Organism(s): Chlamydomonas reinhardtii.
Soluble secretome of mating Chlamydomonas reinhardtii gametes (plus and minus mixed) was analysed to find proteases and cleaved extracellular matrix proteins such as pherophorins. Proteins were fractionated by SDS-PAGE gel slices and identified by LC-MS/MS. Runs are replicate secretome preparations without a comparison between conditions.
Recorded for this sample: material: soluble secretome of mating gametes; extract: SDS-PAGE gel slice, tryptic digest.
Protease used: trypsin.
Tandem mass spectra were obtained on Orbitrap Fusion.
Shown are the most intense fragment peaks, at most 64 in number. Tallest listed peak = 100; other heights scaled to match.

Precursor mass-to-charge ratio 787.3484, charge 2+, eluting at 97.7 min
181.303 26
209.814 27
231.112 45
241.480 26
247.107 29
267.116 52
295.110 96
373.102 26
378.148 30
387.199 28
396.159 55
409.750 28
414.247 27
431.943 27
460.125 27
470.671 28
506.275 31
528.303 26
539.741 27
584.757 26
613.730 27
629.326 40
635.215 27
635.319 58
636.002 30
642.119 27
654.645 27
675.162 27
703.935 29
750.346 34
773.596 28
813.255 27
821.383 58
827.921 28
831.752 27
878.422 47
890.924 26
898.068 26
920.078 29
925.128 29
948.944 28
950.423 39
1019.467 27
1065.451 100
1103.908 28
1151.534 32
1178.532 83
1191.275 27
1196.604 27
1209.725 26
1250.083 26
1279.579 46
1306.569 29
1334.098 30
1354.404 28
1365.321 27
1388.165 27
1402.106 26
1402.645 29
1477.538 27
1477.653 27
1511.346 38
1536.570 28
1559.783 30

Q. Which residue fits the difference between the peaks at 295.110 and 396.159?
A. The gap is 101.049, which matches threonine (T), residue mass 101.048.

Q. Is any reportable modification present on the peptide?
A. Yes. Modification(s): oxidation on M1.

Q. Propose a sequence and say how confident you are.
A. M(ox)FTLDEADEMLSR 99%

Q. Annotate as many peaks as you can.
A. 231.112 b2-CH4SO, 267.116 a2, 295.110 b2, 378.148 b3-H2O, 396.159 b3, 506.275 y4, 635.319 y5, 750.346 y6, 821.383 y7, 950.423 y8, 1065.451 y9, 1178.532 y10, 1279.579 y11

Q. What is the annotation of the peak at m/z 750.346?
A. The signal at m/z 750.346 corresponds to y6, namely the last 6 residues (DEMLSR), charge 1+.

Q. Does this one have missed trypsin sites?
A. No site was missed.